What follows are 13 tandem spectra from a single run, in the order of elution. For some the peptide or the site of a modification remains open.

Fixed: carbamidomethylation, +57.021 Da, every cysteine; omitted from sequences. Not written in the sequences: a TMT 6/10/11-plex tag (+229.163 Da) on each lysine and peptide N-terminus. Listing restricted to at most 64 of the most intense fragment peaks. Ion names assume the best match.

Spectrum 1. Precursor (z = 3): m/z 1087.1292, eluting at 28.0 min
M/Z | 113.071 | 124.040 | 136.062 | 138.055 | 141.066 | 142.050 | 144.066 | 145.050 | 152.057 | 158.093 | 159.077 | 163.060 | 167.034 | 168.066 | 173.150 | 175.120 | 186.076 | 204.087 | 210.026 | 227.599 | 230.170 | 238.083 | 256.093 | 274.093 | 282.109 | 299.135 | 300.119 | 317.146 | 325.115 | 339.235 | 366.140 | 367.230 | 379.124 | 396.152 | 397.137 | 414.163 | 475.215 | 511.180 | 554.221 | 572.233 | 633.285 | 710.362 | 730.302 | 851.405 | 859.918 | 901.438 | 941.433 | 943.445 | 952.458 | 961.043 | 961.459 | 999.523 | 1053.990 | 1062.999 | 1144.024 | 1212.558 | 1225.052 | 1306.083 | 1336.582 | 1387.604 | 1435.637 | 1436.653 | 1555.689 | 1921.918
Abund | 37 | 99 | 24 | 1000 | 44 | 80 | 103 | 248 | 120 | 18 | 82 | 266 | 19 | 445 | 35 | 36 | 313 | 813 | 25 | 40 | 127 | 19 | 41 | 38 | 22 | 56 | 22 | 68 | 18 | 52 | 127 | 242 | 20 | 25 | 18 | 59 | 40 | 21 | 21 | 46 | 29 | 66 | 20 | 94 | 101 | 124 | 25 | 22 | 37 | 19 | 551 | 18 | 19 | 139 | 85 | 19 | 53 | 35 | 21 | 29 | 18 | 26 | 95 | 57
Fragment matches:
138.055 HexNAc fragment oxonium
144.066 HexNAc fragment oxonium
158.093 y1-NH3
168.066 HexNAc-2H2O oxonium
175.120 y1
186.076 HexNAc-H2O oxonium
204.087 HexNAc oxonium
230.170 intact tag
339.235 a1
366.140 HexHexNAc oxonium
367.230 b1
710.362 y5
859.918 Y0 2+
941.433 y7
961.459 Y1 2+
1062.999 Y2 2+
1144.024 Y3 2+
1225.052 Y4 2+
1306.083 Y5 2+
1921.918 Y1
Sequence: HPANECAPYQFR carrying about 1541 Da of N-glycan of unsettled composition
ID confidence: 90%

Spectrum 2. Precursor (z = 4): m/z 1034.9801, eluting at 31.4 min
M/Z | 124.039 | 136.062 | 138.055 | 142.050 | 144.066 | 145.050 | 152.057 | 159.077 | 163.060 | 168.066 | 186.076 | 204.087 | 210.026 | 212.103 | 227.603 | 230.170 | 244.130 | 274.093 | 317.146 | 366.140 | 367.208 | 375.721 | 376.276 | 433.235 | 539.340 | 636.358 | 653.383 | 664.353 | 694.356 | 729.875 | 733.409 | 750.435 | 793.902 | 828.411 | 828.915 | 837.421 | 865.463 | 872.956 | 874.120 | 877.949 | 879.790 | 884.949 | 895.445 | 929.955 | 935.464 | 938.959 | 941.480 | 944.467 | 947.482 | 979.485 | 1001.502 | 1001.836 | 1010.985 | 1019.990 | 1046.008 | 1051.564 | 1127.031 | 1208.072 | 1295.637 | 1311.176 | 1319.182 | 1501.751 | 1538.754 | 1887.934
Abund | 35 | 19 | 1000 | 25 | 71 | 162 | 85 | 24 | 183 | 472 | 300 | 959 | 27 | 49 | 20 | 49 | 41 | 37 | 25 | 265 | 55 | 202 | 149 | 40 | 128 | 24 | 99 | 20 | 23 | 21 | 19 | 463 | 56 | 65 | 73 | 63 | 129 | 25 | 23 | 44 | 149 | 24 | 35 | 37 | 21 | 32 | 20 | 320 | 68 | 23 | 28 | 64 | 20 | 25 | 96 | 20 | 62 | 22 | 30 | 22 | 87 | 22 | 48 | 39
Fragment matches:
138.055 HexNAc fragment oxonium
144.066 HexNAc fragment oxonium
168.066 HexNAc-2H2O oxonium
186.076 HexNAc-H2O oxonium
204.087 HexNAc oxonium
212.103 PN internal
230.170 intact tag
366.140 HexHexNAc oxonium
367.208 y4-NH3 2+
375.721 y4 2+
376.276 y1
433.235 y5 2+
539.340 y2
636.358 y3-NH3
653.383 y3
733.409 y4-NH3
750.435 y4
865.463 y5
879.790 Y1 3+
947.482 Y2 3+
1001.502 Y3 3+
1001.836 Y3 3+ isotope
1051.564 y7
1319.182 Y1 2+
1501.751 Y3 2+
Sequence: SGNRPNVTEAQSVDPNYK, glycosylated (about 1703 Da of glycan, composition uncertain)
ID confidence: 90%

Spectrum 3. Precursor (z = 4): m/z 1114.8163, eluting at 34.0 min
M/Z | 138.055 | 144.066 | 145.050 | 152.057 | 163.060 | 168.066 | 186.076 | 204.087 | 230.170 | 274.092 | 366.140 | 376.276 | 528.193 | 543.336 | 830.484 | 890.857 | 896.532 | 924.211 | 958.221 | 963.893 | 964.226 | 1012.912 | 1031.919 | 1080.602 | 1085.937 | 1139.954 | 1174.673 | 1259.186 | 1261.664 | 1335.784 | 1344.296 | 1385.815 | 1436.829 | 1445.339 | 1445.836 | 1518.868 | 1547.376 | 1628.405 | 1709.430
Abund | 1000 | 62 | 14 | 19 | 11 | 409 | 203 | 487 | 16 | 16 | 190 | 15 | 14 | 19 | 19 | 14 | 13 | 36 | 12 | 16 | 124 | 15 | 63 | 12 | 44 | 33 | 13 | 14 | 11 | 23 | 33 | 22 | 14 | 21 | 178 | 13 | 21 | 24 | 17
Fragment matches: -
Sequence: no confident match

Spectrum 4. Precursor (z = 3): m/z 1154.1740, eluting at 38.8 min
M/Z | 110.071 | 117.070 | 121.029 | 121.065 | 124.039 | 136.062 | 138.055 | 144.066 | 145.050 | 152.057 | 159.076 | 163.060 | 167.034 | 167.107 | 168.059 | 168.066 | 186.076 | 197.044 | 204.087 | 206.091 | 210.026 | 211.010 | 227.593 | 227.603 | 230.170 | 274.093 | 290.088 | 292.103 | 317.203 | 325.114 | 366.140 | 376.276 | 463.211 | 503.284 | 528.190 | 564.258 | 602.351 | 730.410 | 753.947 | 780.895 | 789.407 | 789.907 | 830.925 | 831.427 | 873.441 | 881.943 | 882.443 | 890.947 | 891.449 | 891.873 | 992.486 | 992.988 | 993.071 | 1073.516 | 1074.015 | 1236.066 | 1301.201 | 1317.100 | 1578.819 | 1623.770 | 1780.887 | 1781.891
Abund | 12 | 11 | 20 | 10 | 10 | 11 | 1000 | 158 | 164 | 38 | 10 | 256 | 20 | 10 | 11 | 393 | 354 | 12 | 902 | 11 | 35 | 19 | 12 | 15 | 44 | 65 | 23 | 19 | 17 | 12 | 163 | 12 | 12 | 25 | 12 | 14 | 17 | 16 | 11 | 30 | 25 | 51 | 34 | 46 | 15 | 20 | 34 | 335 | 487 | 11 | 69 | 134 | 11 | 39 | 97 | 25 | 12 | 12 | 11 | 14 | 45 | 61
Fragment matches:
138.055 HexNAc fragment oxonium
144.066 HexNAc fragment oxonium
168.066 HexNAc-2H2O oxonium
186.076 HexNAc-H2O oxonium
204.087 HexNAc oxonium
230.170 intact tag
274.093 NeuAc-H2O oxonium
292.103 NeuAc oxonium
317.203 b1
366.140 HexHexNAc oxonium
463.211 y4
503.284 b2
528.190 Hex2HexNAc oxonium
564.258 y5
602.351 b3
730.410 b4
789.407 Y0 2+
890.947 Y1 2+
891.449 Y1 2+ isotope
992.486 Y2 2+
992.988 Y2 2+ isotope
1073.516 Y3 2+
1074.015 Y3 2+ isotope
1780.887 Y1
1781.891 Y1 isotope
Sequence: SWVQGNLTACGR carrying about 1882 Da of N-glycan of unsettled composition, taking the precursor as the M+1 isotope peak
ID confidence: 90%

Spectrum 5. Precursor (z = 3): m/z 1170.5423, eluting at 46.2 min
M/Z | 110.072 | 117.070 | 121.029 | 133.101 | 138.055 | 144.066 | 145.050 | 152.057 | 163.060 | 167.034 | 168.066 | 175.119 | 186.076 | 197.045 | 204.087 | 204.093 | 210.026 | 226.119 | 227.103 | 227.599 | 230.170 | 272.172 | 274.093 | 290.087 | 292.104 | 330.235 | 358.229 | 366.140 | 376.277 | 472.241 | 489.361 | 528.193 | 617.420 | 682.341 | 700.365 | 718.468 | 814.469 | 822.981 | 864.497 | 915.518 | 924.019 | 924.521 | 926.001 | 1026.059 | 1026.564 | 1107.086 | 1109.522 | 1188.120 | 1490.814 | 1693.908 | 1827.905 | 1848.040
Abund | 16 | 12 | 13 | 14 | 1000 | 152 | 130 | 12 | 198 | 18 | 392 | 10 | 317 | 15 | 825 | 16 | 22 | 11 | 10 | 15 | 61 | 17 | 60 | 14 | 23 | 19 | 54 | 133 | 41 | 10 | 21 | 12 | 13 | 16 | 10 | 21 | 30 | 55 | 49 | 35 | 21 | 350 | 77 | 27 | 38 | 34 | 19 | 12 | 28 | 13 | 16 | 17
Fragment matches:
138.055 HexNAc fragment oxonium
144.066 HexNAc fragment oxonium
168.066 HexNAc-2H2O oxonium
186.076 HexNAc-H2O oxonium
204.087 HexNAc oxonium
230.170 intact tag
330.235 a1
358.229 b1
366.140 HexHexNAc oxonium
376.277 y1
489.361 y2
528.193 Hex2HexNAc oxonium
617.420 y3
700.365 b4
718.468 y4
822.981 Y0 2+
924.521 Y1 2+
1026.059 Y2 2+
1026.564 Y2 2+ isotope
1107.086 Y3 2+
1188.120 Y4 2+
1848.040 Y1
Sequence: QPNMNLTQLK carrying about 1865 Da of N-glycan of unsettled composition
ID confidence: 90%

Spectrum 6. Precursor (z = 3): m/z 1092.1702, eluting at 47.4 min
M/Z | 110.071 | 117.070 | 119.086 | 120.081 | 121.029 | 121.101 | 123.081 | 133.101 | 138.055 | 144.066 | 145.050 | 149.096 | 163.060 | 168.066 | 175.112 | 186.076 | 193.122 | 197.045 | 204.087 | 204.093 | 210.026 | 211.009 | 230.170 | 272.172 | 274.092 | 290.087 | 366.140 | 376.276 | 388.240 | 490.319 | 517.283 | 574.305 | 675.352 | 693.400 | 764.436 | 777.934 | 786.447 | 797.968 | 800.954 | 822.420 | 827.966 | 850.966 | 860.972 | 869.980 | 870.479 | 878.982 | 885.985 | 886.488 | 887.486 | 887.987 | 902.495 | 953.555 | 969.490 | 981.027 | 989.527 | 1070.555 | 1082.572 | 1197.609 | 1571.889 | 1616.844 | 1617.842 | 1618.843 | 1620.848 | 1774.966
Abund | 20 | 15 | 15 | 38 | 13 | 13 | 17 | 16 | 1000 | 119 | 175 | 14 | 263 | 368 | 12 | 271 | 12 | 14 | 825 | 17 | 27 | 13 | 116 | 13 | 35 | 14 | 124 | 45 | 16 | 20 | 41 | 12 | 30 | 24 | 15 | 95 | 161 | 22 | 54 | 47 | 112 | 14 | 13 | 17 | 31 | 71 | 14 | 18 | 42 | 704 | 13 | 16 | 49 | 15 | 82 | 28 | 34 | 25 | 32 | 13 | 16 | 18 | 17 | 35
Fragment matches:
120.081 immonium F
138.055 HexNAc fragment oxonium
144.066 HexNAc fragment oxonium
168.066 HexNAc-2H2O oxonium
186.076 HexNAc-H2O oxonium
204.087 HexNAc oxonium
230.170 intact tag
366.140 HexHexNAc oxonium
376.276 y1
388.240 b2
490.319 y2
517.283 b3
574.305 b4
675.352 b5
786.447 Y0 2+
822.420 b6
887.987 Y1 2+
969.490 b7
989.527 Y2 2+
1070.555 Y3 2+
1082.572 b8
1571.889 Y0
1774.966 Y1
Sequence: SAEGTFFINK carrying about 1703 Da of N-glycan of unsettled composition
ID confidence: 90%

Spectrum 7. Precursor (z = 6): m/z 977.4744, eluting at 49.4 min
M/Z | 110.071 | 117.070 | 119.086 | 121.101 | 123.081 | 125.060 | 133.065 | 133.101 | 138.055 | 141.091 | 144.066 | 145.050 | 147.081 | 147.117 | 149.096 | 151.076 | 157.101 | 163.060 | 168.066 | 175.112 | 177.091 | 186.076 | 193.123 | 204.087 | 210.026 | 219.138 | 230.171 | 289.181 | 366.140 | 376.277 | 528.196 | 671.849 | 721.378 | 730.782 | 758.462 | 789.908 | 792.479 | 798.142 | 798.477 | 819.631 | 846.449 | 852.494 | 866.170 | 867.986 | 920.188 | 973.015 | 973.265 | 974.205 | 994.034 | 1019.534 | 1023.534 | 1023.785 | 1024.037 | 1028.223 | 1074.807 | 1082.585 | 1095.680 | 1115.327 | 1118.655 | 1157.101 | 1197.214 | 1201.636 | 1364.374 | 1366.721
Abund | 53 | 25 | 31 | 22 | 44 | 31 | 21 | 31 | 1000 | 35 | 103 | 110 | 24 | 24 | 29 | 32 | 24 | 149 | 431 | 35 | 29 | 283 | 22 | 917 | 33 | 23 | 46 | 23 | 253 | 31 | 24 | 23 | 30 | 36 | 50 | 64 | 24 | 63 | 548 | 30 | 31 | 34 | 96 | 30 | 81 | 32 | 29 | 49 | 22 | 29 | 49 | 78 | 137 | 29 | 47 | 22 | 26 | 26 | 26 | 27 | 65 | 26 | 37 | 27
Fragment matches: -
Sequence: not identified

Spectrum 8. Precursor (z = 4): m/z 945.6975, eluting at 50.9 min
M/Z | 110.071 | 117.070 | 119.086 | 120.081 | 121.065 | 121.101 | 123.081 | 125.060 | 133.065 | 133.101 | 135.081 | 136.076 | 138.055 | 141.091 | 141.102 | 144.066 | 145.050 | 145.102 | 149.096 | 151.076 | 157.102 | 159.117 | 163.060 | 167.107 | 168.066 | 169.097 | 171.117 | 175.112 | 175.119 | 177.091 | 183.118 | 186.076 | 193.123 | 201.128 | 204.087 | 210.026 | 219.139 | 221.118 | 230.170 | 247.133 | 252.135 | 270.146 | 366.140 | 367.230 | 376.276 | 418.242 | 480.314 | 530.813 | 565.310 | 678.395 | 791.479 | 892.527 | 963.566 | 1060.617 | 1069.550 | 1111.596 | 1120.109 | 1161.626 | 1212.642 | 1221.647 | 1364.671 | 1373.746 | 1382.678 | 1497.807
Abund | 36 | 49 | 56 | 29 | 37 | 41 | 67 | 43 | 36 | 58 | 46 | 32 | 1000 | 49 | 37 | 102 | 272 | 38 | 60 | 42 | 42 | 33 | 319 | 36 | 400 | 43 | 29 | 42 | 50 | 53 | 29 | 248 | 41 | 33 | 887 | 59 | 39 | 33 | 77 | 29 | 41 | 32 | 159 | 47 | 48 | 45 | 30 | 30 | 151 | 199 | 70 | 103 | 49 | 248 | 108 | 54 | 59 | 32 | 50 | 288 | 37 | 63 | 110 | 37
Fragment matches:
110.071 immonium H
120.081 immonium F
138.055 HexNAc fragment oxonium
141.102 PA-CO internal
144.066 HexNAc fragment oxonium
168.066 HexNAc-2H2O oxonium
169.097 PA internal
175.119 y1
186.076 HexNAc-H2O oxonium
204.087 HexNAc oxonium
230.170 intact tag
252.135 PAT-H2O internal
270.146 PAT internal
366.140 HexHexNAc oxonium
367.230 b1
418.242 y4
480.314 b2
530.813 y10 2+
565.310 y5
678.395 y6
791.479 y7
892.527 y8
963.566 y9
1060.617 y10
1120.109 Y0 2+
1221.647 Y1 2+
1373.746 y13
Sequence: HLNASNPSEPATIIFTAAR, glycosylated (about 1541 Da of glycan, composition uncertain)
ID confidence: 90%

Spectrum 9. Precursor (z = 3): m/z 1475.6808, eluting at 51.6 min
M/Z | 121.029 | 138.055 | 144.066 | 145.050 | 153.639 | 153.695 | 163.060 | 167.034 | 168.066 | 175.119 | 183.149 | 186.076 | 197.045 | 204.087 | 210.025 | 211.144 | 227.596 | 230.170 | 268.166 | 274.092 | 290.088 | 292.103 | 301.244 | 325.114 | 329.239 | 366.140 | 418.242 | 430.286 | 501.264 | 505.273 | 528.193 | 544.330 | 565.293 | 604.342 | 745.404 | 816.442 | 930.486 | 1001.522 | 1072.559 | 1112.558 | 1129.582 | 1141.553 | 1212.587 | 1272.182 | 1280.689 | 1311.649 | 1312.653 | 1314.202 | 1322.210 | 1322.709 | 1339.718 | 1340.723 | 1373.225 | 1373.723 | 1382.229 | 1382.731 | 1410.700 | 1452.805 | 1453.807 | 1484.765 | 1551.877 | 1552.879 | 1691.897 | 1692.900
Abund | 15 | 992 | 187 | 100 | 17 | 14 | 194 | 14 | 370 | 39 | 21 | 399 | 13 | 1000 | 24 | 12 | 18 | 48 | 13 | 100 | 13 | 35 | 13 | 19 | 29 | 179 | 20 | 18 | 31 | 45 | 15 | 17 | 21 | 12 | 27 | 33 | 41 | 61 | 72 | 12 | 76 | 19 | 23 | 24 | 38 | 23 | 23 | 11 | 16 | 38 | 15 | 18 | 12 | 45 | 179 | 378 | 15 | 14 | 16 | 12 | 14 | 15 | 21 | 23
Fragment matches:
138.055 HexNAc fragment oxonium
144.066 HexNAc fragment oxonium
168.066 HexNAc-2H2O oxonium
175.119 y1
183.149 PL-CO internal
186.076 HexNAc-H2O oxonium
204.087 HexNAc oxonium
211.144 PL internal
230.170 intact tag
268.166 GPL internal
301.244 a1
329.239 b1
366.140 HexHexNAc oxonium
418.242 y4
430.286 b2
505.273 y5
528.193 Hex2HexNAc oxonium
544.330 b3
604.342 y6
745.404 b5
816.442 b6
930.486 b7
1001.522 b8
1072.559 b9
1112.558 b10-NH3
1129.582 b10
1280.689 Y0 2+
1339.718 b12
1340.723 b12 isotope
1382.229 Y1 2+
1382.731 Y1 2+ isotope
1452.805 b13
1453.807 b13 isotope
1551.877 b14
1552.879 b14 isotope
Sequence: VTNSNANAAGPLIVAGYNVSGSVR, glycosylated (about 1865 Da of glycan, composition uncertain)
ID confidence: 90%

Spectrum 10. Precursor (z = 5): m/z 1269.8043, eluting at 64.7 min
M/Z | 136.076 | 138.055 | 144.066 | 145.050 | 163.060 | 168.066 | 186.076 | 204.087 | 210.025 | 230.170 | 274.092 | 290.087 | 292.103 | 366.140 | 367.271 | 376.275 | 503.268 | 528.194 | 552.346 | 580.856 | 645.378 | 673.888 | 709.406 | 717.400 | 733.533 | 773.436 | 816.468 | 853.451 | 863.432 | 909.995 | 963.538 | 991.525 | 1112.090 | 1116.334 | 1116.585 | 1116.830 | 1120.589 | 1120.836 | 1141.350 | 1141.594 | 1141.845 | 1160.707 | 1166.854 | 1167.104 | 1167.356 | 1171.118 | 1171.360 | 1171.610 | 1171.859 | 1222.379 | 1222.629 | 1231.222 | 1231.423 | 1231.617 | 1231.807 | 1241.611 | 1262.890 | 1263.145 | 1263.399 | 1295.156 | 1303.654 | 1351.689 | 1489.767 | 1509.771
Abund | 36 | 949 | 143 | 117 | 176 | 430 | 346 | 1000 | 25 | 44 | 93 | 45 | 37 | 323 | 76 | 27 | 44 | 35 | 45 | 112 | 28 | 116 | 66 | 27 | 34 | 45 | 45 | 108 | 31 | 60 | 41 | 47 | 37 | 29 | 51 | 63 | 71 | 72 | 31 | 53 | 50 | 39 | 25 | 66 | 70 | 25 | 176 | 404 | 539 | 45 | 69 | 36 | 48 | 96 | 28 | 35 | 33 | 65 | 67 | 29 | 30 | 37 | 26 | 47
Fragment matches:
136.076 immonium Y
138.055 HexNAc fragment oxonium
144.066 HexNAc fragment oxonium
168.066 HexNAc-2H2O oxonium
186.076 HexNAc-H2O oxonium
204.087 HexNAc oxonium
230.170 intact tag
366.140 HexHexNAc oxonium
367.271 y2 2+
376.275 y1
503.268 b3
528.194 Hex2HexNAc oxonium
552.346 y6 2+
580.856 y7 2+
645.378 y8 2+
673.888 y9 2+
709.406 y10 2+
717.400 b5
733.533 y2
773.436 y11 2+
816.468 b6
853.451 y12 2+
909.995 y13 2+
963.538 b7
991.525 y14 2+
1112.090 y17 2+
1120.589 Y0 4+
1120.836 Y0 4+ isotope
1160.707 y7
1171.360 Y1 4+
1171.610 Y1 4+ isotope
1171.859 Y1 4+ 2nd isotope
1295.156 y20 2+
Sequence: GTDLTVFYVNISHLTHNDAGLYICQAGEGPSADKK, glycosylated (about 1865 Da of glycan, composition uncertain), taking the precursor as the M+1 isotope peak
ID confidence: 90%

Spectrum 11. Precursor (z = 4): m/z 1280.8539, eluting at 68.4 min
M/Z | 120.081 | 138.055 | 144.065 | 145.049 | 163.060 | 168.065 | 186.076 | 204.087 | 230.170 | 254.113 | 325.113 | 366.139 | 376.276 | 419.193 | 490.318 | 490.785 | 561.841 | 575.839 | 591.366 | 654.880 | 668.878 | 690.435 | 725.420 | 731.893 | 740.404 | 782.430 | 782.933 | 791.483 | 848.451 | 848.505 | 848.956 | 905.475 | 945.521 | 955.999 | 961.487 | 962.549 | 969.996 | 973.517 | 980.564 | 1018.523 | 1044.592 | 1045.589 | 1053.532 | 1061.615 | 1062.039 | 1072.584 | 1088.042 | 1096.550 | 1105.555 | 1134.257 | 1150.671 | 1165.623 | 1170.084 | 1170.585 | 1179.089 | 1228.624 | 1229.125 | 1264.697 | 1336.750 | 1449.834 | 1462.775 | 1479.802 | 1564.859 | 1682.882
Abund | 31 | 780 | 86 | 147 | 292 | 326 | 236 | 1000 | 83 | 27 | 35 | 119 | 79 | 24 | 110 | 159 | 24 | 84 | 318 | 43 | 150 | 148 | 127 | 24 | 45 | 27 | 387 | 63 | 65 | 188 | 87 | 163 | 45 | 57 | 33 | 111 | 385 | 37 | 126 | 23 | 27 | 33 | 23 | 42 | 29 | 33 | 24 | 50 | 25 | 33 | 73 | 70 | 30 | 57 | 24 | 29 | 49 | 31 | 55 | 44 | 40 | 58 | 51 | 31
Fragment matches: -
Sequence: unassigned

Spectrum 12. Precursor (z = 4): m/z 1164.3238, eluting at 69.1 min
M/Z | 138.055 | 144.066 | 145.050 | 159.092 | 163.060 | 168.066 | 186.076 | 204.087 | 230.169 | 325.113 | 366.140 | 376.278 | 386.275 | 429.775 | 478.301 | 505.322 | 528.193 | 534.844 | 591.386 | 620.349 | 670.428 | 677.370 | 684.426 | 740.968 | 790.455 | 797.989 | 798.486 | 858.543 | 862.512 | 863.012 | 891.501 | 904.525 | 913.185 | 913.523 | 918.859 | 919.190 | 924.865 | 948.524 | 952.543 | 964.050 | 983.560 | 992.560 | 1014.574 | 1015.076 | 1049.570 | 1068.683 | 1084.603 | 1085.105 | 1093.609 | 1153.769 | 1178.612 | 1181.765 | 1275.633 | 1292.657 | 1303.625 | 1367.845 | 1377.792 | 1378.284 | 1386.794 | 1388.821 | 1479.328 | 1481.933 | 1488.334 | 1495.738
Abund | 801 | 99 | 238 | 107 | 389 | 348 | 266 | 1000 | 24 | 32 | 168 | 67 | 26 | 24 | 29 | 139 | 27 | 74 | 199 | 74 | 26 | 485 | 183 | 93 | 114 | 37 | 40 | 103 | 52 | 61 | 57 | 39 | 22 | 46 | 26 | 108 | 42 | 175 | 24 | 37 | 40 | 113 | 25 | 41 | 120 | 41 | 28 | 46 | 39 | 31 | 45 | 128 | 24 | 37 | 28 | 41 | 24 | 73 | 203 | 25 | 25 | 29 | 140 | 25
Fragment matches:
138.055 HexNAc fragment oxonium
144.066 HexNAc fragment oxonium
159.092 immonium W
168.066 HexNAc-2H2O oxonium
186.076 HexNAc-H2O oxonium
204.087 HexNAc oxonium
230.169 intact tag
366.140 HexHexNAc oxonium
376.278 y1
386.275 b1
429.775 b5 2+
478.301 b6 2+
505.322 y2
528.193 Hex2HexNAc oxonium
534.844 b7 2+
591.386 b8 2+
620.349 y3
677.370 y4
684.426 b9 2+
740.968 b10 2+
790.455 y5
797.989 b11 2+
798.486 b11 2+ isotope
858.543 b5
862.512 b12 2+
863.012 b12 2+ isotope
891.501 y6
904.525 b13-NH3 2+
924.865 Y0 3+
948.524 y7
983.560 b15-NH3 2+
992.560 Y1 3+
1049.570 y8
1068.683 b7
1153.769 a8
1178.612 y9
1181.765 b8
1275.633 y10-NH3
1292.657 y10
1367.845 b9
1386.794 Y0 2+
1488.334 Y1 2+
Sequence: RPYIVPILWLNETGTIGDEK with an N-glycan of about 1882 Da, composition not settled
ID confidence: 90%

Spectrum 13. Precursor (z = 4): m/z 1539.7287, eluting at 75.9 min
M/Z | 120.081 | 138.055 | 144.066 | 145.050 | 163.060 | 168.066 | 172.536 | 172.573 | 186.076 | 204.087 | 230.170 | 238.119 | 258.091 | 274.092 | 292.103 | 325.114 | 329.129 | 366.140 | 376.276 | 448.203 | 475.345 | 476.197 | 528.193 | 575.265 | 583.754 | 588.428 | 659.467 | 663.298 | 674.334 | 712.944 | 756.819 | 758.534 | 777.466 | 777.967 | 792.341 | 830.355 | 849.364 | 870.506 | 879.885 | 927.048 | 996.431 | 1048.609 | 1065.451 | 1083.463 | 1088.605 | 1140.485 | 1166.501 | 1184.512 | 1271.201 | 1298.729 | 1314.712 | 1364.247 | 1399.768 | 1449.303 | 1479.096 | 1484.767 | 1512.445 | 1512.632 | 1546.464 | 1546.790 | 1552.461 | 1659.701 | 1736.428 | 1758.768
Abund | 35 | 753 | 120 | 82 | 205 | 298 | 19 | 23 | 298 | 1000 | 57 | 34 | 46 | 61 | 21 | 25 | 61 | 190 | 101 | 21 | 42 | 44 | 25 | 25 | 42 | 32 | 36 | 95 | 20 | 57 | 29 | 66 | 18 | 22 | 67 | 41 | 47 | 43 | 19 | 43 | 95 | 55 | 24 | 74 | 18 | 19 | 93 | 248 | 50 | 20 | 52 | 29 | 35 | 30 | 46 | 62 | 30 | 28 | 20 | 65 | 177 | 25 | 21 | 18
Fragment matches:
120.081 immonium F
138.055 HexNAc fragment oxonium
144.066 HexNAc fragment oxonium
168.066 HexNAc-2H2O oxonium
186.076 HexNAc-H2O oxonium
204.087 HexNAc oxonium
230.170 intact tag
258.091 PC internal
329.129 PCA internal
366.140 HexHexNAc oxonium
376.276 y1
475.345 y2
476.197 PCAF internal
528.193 Hex2HexNAc oxonium
575.265 PCAFV internal
588.428 y3
659.467 y4
663.298 b4
674.334 PCAFVV internal
712.944 y11 2+
758.534 y5
777.466 y12 2+
777.967 y12 2+ isotope
792.341 b5
849.364 b6
870.506 y13 2+
927.048 y14 2+
996.431 b7
1048.609 y17 2+
1065.451 b8-H2O
1083.463 b8
1166.501 b9-H2O
1184.512 b9
1484.767 Y0 3+
1512.632 b12
1552.461 Y1 3+
1659.701 b13
1758.768 b14
Sequence: SCADEGFSTPCAFVVAVSGANGSVLWERPVAQDVALVK, glycosylated (about 1703 Da of glycan, composition uncertain), taking the precursor as the M+1 isotope peak
ID confidence: 90%

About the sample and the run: Source organism: Mus musculus. This study builds a tissue-resolved N-glycoproteome and proteome atlas of adult male and female C57BL/6N mice across 19 tissues to find sex-linked glycosylation differences. For each tissue, digests from five male and five female mice plus a pooled reference were TMT11plex-labelled, then analysed as HILIC-enriched glycopeptide and unenriched peptide fractions. RIPA lysis, acetone precipitation, reduction/alkylation, trypsin digestion, TMT11plex labelling per tissue (5 male, 5 female, pooled reference), ZIC-HILIC glycopeptide enrichment; nanoLC on Aurora column, Orbitrap Exploris 240, positive DDA, stepped HCD for glycopeptides. Recorded for this sample: strain: C57BL/6N; material: small intestine; extract: glycopeptide enriched (ZIC-HILIC); sex: 5 male and 5 female mice plus pooled reference in one TMT set. Protein digestion was performed with trypsin. These are HCD spectra acquired on Orbitrap Exploris 240.